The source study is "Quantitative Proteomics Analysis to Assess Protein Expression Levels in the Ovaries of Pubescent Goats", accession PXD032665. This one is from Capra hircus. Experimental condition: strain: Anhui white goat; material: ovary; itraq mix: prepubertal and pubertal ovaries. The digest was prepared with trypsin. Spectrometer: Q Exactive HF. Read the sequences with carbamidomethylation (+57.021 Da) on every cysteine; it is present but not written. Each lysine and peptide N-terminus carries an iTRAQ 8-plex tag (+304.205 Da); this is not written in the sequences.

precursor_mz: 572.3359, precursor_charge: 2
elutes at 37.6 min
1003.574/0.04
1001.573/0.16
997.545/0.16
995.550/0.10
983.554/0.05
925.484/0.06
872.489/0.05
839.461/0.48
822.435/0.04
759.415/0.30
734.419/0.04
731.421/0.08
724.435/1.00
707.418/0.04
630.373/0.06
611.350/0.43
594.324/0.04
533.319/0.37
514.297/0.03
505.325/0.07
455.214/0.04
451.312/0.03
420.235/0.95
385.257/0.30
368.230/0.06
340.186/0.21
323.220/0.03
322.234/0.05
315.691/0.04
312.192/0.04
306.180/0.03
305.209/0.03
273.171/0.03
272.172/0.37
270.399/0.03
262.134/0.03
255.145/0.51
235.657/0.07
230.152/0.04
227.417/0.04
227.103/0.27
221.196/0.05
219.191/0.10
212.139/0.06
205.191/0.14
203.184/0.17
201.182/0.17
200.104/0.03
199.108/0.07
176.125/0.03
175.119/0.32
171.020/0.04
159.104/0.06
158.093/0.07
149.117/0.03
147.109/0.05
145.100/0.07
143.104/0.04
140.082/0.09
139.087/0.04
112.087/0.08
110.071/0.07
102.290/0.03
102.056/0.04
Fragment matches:
y_1 +R: 175.119
y_2 +P: 272.172
y_3 +L: 385.257
y_4 +E: 514.297
y_5 +P: 611.350
y_5++: 306.180
y_6 +I: 724.435
b_1 +D: 420.235
b_2 +I: 533.319
b_3 +P: 630.373
b_4 +E: 759.415
b_5 +L: 872.489
y_1-NH3: 158.093
y_2-NH3: 255.145
y_3-NH3: 368.230
y_5-NH3: 594.324
y_6-NH3: 707.418
a_2: 505.325
a_4: 731.421
int(PE-CO): 199.108
int(PE): 227.103
int(IPE): 340.186
Imm-E: 102.056
Imm-R-NH3: 112.087
y_1 isotope: 176.125
Interpretation: DIPELPR
P(correct): 99%
Mods: only the fixed ones | Precursor mass error: -2.6 ppm | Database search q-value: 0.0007